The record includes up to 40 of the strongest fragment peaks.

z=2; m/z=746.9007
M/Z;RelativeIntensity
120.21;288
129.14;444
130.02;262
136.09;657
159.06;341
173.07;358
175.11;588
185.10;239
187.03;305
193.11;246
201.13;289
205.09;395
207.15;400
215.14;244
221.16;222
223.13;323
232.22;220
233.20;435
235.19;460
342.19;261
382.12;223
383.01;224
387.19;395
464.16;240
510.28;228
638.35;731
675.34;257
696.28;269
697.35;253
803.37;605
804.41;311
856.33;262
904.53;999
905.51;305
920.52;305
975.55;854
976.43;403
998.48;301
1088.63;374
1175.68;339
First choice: FGLSLATGAAMNAIR
Assignment confidence: firm
Modifications: none
Molecular formula: C65H109N19O19S
Calculated mass: 1491.7868 Da
Share of listed intensity explained: 43%
Bonds covered: 8 of 14
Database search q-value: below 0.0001
Protein's organism: Mycolicibacterium smegmatis
Stretches of unproven order: F1-G2, G8-A9, A10-I14
Identified fragments: y1 at 175.11, y6 at 675.34, y8 at 803.37, y9 at 904.53, y10 at 975.55, y11 at 1088.63, y12 at 1175.68, b2 at 205.09, y3-NH3 at 342.19, b2-H2O at 187.03, b4-H2O at 387.19, y8 M+1 at 804.41, y9 M+1 at 905.51, y10 M+1 at 976.43

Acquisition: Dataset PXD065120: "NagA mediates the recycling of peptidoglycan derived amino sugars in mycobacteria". Taxon: Mycolicibacterium smegmatis. Conditions of this sample: material: whole cells; medium: Middlebrook 7H9; time: mid-exponential phase (OD600 0.8); genotype: nagA deletion mutant. Digest: trypsin. Instrument used: Orbitrap Fusion. Fragment masses are of low resolution, good to about 0.5 m/z.